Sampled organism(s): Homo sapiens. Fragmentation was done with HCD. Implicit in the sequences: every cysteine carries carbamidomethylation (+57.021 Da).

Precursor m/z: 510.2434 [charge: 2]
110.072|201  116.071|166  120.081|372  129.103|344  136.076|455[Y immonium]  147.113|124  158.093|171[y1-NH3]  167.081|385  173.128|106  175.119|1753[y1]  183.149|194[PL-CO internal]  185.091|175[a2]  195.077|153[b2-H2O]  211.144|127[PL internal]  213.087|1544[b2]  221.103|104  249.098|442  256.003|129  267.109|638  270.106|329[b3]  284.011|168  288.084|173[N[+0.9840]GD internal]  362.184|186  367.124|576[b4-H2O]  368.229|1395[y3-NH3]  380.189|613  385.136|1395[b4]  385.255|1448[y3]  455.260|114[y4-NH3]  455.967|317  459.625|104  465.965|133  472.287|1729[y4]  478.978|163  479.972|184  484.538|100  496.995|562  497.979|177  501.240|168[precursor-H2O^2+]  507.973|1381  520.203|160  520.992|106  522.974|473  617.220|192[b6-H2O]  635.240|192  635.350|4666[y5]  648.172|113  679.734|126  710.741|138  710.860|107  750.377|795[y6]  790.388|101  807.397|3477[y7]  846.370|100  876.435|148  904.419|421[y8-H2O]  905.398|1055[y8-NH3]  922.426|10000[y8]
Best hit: PN[+0.9840]GDYSPLR - confident, 99%
Calculated monoisotopic mass: 1018.4720 Da
Share of listed intensity explained: 79%
Bond coverage: 7 of 8
Taxon: Homo sapiens
Measured neutral mass: 1018.472 Da
Order taken from the database: P7-L8